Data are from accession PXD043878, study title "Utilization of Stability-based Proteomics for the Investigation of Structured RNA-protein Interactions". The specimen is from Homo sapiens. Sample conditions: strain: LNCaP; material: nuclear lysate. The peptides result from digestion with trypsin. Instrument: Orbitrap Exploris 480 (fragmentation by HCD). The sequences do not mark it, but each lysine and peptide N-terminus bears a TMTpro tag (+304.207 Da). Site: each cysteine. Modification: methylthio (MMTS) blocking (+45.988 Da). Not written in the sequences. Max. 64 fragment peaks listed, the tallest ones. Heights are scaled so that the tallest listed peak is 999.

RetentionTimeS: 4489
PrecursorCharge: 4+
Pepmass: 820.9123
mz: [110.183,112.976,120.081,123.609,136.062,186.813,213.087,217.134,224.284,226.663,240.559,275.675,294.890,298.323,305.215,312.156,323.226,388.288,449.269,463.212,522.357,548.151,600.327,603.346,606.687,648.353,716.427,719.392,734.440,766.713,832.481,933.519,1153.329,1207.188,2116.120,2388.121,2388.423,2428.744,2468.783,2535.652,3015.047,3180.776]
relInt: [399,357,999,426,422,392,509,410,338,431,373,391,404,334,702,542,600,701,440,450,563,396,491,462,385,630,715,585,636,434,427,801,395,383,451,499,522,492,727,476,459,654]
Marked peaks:
522.357 y2 +AK
734.440 y4 +PD
719.392 b4
832.481 b5 +L
933.519 b6 +T
716.427 y4-H2O
305.215 whole tag
Putative peptide: LEGDLTGPSVDVEVPDVELECPDAK
Confidence in the match: 0.60
Could also be: nothing close